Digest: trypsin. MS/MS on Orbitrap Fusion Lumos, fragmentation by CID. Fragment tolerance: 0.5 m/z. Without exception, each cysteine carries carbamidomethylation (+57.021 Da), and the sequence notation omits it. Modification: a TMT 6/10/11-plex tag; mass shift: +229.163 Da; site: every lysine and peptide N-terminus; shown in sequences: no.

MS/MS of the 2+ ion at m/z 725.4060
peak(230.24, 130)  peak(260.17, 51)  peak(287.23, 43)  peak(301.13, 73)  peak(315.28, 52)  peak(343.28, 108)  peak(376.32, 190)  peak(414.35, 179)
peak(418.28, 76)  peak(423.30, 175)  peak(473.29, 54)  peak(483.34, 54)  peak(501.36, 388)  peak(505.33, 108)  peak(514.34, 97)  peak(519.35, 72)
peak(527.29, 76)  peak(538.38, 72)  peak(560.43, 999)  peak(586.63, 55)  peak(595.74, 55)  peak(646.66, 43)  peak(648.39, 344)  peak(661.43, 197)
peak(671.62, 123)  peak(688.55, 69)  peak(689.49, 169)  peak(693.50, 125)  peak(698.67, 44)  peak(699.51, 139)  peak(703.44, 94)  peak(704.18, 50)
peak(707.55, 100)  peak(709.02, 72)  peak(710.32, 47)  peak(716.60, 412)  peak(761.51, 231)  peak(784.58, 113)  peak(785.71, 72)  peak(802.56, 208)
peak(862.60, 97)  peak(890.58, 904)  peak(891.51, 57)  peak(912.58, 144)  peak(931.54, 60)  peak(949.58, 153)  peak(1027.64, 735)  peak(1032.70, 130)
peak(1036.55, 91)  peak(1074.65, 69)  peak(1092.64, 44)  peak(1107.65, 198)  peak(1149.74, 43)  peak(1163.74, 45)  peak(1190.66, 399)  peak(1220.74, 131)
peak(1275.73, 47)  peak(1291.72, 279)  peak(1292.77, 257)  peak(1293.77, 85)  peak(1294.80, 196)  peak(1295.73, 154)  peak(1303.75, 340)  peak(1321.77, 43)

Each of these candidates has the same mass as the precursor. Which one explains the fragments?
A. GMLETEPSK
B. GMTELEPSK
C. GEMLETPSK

Option: B; peptide: GMTELEPSK. The matched b and y ions number 10 for A, 14 for B and 7 for C.

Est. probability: 99%
Assignments:
ion	m/z
b1	287.23
y1	376.32
b2	418.28
b3-H2O	501.36
b3	519.35
y3	560.43
b4	648.39
y4	689.49
p-H2O++	716.60
b5	761.51
y5-H2O	784.58
y5-H2O isotope	785.71
y5	802.56
b6	890.58
b6 isotope	891.51
y6	931.54
y7	1032.70
b8	1074.65
y8	1163.74